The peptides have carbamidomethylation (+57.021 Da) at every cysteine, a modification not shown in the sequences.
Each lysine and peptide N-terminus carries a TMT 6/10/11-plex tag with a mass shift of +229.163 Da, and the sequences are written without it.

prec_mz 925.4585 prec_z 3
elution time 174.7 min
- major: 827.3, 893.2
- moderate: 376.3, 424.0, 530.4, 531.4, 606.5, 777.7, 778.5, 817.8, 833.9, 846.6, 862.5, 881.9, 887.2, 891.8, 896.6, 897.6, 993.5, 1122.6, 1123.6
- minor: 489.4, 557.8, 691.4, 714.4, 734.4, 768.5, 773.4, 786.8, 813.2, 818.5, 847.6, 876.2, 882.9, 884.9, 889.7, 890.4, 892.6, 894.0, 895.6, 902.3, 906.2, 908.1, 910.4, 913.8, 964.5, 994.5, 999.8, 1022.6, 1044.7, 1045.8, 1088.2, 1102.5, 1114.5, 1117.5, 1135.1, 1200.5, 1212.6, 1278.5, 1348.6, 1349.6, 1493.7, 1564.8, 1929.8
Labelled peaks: y1 +K (376.3) | y2 +L (489.4) | y5 +PPY (846.6) | y5²⁺ (424.0) | y7 +PT (1044.7) | y8²⁺ +S(ph) (606.5) | y13²⁺ (827.3) | y14²⁺ +E (891.8) | b5 (773.4) | b7 +GY (993.5) | b8 +E (1122.6) | b10 +PE (1348.6) | prec-H3PO4³⁺ (893.2) | y5 iso1 (847.6) | y7 iso1 (1045.8) | b8 iso1 (1123.6) | b10 iso1 (1349.6)
Hits:
1. SDLDLGYEPEGSAS(ph)PTPPYLK (good)
2. SDLDLGYEPEGS(ph)ASPTPPYLK (speculative)
The doubt is over which residue is modified.
Mods: phosphorylation on S14 | Chemical formula: C116[13C]8H191N24[15N]2O43P | Calculated mass: 2773.3505 Da | Mass error: +1.1 ppm | Bond coverage: 9 of 20 | From protein: Axin-1 (AXIN1, O15169) | Residues: 64-84 | Taxon: Homo sapiens | Residues whose order the peaks leave open: S1-L5, G6-Y7, P9-E10, G11-A13, P15-T16, P17-Y19

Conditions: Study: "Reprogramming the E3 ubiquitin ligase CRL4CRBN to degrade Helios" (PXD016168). Sample source (organism): Homo sapiens. The sample: run type: fraction series; strain: Jurkat; material: cells; health: T-cell acute lymphoblastic leukemia cell line; time: 4 hours; tmt channels: vehicle (DMSO) x3, ALV1 1 µM, ALV2 1 µM; fraction: 24. The peptides come from proteins digested with trypsin. Spectra were acquired by CID fragmentation; the instrument was Orbitrap Fusion Lumos. Fragment masses are of low resolution, good to about 0.5 m/z.